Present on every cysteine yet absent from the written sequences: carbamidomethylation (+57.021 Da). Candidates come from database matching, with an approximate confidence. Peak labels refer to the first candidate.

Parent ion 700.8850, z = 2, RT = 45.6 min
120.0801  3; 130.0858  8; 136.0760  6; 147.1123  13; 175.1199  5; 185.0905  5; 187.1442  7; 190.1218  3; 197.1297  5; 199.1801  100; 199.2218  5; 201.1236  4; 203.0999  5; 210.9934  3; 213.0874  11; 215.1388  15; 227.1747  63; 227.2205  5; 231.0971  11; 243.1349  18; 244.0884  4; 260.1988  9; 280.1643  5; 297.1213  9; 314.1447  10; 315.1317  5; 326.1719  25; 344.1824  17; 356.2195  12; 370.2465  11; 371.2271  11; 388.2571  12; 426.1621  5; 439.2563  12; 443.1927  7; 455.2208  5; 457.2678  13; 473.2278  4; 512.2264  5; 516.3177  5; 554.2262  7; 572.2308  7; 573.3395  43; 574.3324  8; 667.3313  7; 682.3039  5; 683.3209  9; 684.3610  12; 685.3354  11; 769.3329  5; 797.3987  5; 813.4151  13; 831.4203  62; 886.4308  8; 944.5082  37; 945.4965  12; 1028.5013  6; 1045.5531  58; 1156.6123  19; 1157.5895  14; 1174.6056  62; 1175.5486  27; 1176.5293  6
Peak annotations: 130.0858 (y1-NH3), 147.1123 (y1), 187.1442 (internal-TL-CO), 197.1297 (internal-TL-H2O), 199.1801 (a2), 213.0874 (internal-ET-H2O), 215.1388 (internal-TL), 227.1747 (b2), 231.0971 (internal-ET), 243.1349 (internal-LE), 260.1988 (y2), 297.1213 (internal-EGQ-H2O), 314.1447 (internal-GQQ), 315.1317 (internal-EGQ), 326.1719 (internal-LET-H2O), 344.1824 (internal-LET), 356.2195 (b3), 370.2465 (y3-H2O), 371.2271 (y3-NH3), 388.2571 (y3), 439.2563 (b4-H2O), 443.1927 (internal-EGQQ), 457.2678 (b4), 473.2278 (internal-ETLE), 516.3177 (y4), 573.3395 (y5), 684.3610 (y6-H2O), 813.4151 (y7-H2O), 831.4203 (y7), 944.5082 (y8), 1045.5531 (y9), 1157.5895 (y10-NH3), 1174.6056 (y10)
What it could be: {"LLETLEEGQQIK": "99%"}
Mods: none; Elemental formula: C61H105N15O22; Calculated monoisotopic mass: 1399.7559 Da; Error: -0.3 ppm; Explained intensity: 77%; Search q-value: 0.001; Order not shown by the fragments: none

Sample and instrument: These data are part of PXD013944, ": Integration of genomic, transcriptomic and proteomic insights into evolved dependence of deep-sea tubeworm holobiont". Protease for the digest: trypsin. Instrument for these spectra: LTQ Orbitrap.